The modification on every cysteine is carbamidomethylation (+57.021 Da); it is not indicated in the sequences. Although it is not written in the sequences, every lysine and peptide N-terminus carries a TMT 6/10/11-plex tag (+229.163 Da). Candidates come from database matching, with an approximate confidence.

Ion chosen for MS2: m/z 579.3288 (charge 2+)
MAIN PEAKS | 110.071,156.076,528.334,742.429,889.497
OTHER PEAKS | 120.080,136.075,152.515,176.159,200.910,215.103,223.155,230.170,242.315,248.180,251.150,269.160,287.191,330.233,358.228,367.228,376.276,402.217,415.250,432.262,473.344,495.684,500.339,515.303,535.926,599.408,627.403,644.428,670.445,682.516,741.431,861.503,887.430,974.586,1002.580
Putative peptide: GAGLVDFIH - almost certain
Modifications: only the fixed ones
Chemical formula: C51[13C]4H85N12[15N]O14
Monoisotopic mass: 1156.6443 Da
Mass error: -1.1 ppm
Explained intensity: 90%
Cleavages seen: 8 of 8
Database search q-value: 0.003
Observed mass: 1156.643 Da
Order not fixed by the main ion series: none
Identified fragments:
156.076,y1
269.160,y2
287.191,b1
358.228,b2
415.250,b3
528.334,b4
627.403,b5
742.429,b6
889.497,b7
1002.580,b8
251.150,y2-H2O
330.233,a2
500.339,a4
599.408,a5
861.503,a7
974.586,a8
215.103,VD internal
110.071,immonium H
120.080,immonium F
230.170,intact tag

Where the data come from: The enzyme used for digestion was trypsin. The spectra were recorded on Orbitrap Fusion Lumos.